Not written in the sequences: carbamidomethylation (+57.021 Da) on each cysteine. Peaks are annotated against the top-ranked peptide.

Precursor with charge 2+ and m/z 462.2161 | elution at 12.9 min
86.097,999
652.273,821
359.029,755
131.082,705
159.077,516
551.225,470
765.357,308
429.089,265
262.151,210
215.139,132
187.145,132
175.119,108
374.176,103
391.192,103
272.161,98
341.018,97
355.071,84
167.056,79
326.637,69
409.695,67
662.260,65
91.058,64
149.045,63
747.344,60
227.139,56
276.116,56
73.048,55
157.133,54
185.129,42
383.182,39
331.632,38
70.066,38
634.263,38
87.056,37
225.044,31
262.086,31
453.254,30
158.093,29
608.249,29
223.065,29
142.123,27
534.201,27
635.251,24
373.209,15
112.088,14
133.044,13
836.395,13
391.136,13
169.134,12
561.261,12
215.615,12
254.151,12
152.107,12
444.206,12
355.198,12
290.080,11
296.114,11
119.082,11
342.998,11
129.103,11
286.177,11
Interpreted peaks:
m/z 175.12: y1 +R
m/z 262.15: y2 +S
m/z 391.19: y3 +E
m/z 551.23: y4 +C
m/z 276.12: y4++
m/z 652.27: y5 +T
m/z 326.64: y5++
m/z 765.36: y6 +L
m/z 383.18: y6++
m/z 836.40: y7 +A
m/z 159.08: b2 +SA
m/z 272.16: b3 +L
m/z 373.21: b4 +T
m/z 158.09: y1-NH3
m/z 534.20: y4-NH3
m/z 634.26: y5-H2O
m/z 635.25: y5-NH3
m/z 747.34: y6-H2O
m/z 374.18: y6-H2O++
m/z 409.70: y7-H2O++
m/z 254.15: b3-H2O
m/z 355.20: b4-H2O
m/z 131.08: a2
m/z 157.13: internal AL-CO
m/z 185.13: internal AL
m/z 187.15: internal LT-CO
m/z 215.14: internal LT
m/z 262.09: internal TC
m/z 286.18: internal ALT
m/z 290.08: internal CE
m/z 86.10: immonium L/I
m/z 112.09: immonium R-NH3
m/z 133.04: immonium C(cam)
What it could be:
* SALTCESR (prob. 0.99)
PTMs: only the fixed ones
Elemental formula: C35H62N12O15S
Theoretical neutral mass: 922.4178 Da
Share of listed intensity explained: 73%
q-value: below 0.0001
Protein match: DNA-directed RNA polymerase subunit beta' (rpoC, Q0RRS9)
Position in protein: 950-957
Species: Frankia alni
Observed mass: 922.418 Da
Residues the ladder does not order: none

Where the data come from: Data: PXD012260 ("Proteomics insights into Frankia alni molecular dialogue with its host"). The sample comes from Frankia alni ACN14a. The sample: strain: ACN14a. Digest: trypsin. The mass spectrometer was Q Exactive.